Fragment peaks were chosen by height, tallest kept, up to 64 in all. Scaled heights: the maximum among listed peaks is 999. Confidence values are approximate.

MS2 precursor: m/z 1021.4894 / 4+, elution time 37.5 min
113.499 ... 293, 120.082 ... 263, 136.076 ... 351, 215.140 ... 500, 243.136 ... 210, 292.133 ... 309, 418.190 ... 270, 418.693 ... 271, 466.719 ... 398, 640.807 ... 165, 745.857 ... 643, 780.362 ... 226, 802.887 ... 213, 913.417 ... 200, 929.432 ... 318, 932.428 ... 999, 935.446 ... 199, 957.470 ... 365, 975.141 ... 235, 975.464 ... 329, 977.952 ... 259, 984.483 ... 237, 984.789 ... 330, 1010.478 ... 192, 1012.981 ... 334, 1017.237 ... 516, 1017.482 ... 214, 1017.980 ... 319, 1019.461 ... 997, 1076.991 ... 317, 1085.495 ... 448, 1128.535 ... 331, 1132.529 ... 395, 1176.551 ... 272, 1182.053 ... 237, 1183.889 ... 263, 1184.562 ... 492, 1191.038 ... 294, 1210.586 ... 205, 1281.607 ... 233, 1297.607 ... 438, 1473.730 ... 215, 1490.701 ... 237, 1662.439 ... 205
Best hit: EIYQPWHTFKDNVGISTDPIVNPNFISPHNFMMR + a potassium ion in place of a proton (+37.956 Da) (site open)
Confidence: about even
Measured neutral mass: 4081.928 Da
Ions assigned: 120.082 (immonium F) | 136.076 (immonium Y) | 215.140 (a2) | 243.136 (b2) | 292.133 (internal YQ) | 418.190 (y6^2) | 418.693 (y6^2+i) | 466.719 (y7^2) | 745.857 (y12^2) | 780.362 (b12^2) | 802.887 (y13^2) | 932.428 (y7) | 935.446 (b24^3) | 957.470 (y16^2) | 984.483 (b25^3) | 1017.237 (precursor-17^4) | 1017.482 (precursor-17^4+i) | 1019.461 (y8) | 1076.991 (b18-17^2) | 1085.495 (b18^2) | 1132.529 (y9) | 1182.053 (b20-17^2) | 1183.889 (y30^3) | 1184.562 (y20^2) | 1490.701 (y12)

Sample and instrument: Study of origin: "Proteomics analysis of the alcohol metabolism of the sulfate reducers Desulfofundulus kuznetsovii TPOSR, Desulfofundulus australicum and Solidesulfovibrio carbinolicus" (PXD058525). Experimental condition: material: cells; genotype: wild type; treatment: electron donor: ethanol; dose: 20 mM; medium: sulfate basal medium with cobalt and vitamin B12; time: mid-exponential phase. Peptides were generated by digestion with trypsin. Instrument: Orbitrap Exploris 480 (fragmentation by HCD).